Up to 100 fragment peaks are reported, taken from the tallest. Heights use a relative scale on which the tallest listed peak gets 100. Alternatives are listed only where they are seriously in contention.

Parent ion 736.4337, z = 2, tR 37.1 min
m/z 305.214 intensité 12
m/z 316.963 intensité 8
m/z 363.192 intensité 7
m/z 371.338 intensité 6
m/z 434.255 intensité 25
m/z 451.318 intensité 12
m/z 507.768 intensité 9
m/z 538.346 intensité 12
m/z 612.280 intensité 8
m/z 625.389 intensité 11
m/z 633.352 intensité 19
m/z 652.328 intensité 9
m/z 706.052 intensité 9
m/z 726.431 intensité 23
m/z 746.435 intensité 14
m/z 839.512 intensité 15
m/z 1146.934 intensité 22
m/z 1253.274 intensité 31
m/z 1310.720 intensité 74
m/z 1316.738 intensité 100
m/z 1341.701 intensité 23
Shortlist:
#1 (+304.21)-EAQLTSSK(+304.21): secure, 99%
Mods: a TMTpro tag on the N-terminus and a TMTpro tag on K8 | Chemical formula: C51[13C]14H112N12[15N]4O21 | Theoretical neutral mass: 1470.8539 Da | Error: -0.7 ppm | From protein: DNA repair protein RAD50 (RAD50, Q92878) | Precursor neutral mass: 1470.853 Da | Order not shown by the fragments: A2-Q3
Peak identities: 434.255 b1 | 726.431 y4 | 633.352 b3 | 839.512 y5 | 746.435 b4 | 538.346 y2 | 451.318 y1 | 305.214 intact tag | 625.389 y3

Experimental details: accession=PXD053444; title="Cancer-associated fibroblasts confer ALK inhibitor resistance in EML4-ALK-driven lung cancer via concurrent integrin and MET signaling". This sample is of Homo sapiens origin. Urea lysis, reduction/alkylation, Lys-C digestion, TMTpro 16-plex labelling, pooling, high-pH reversed-phase fractionation into 24 concatenated fractions; nanoLC C18 120-min gradient, Q Exactive HF-X, top-20 DDA.